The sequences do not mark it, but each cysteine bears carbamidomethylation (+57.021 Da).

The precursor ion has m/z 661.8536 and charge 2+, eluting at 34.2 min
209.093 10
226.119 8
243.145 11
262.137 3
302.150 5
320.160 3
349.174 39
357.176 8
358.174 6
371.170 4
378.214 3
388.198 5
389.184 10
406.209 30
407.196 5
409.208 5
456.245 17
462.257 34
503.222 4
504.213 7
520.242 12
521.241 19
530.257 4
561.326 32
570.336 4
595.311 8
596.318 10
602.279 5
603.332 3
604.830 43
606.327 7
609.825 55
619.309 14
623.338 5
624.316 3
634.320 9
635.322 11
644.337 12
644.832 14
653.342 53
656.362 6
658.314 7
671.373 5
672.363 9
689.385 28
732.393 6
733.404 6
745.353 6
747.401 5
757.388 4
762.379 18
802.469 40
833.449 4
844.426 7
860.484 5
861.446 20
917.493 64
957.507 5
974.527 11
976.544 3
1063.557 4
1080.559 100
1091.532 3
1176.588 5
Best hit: NKYDLQVLSDK
Estimated confidence: very high, 99%
Chemical formula: C58H95N15O20
Calculated monoisotopic mass: 1321.6878 Da
Mass error: +3.7 ppm
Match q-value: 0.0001
Observed mass: 1321.693 Da
Annotation:
b2-NH3 226.119
b2 243.145
y2 262.137
y3 349.174
int. DLQ 357.176
a3 378.214
b3-H2O 388.198
b3-NH3 389.184
b3 406.209
int. KYD 407.196
int. DLQV 456.245
y4 462.257
b4-H2O 503.222
b4-NH3 504.213
int. YDLQ 520.242
b4 521.241
y5 561.326
y10-NH3(2+) 596.318
y10(2+) 604.830
a5 606.327
b5 634.320
prec-NH3(2+) 653.342
y6-H2O 671.373
y6-NH3 672.363
y6 689.385
b6-NH3 745.353
b6 762.379
y7 802.469
a7 833.449
b7-NH3 844.426
b7 861.446
y8 917.493
b8-NH3 957.507
b8 974.527
y9 1080.559
b10 1176.588

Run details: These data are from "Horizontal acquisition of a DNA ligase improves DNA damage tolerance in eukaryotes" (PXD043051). Organism(s): Adineta vaga. Sample details: material: whole animal soluble protein extract. Protein cleavage by trypsin. Instrument | timsTOF Pro.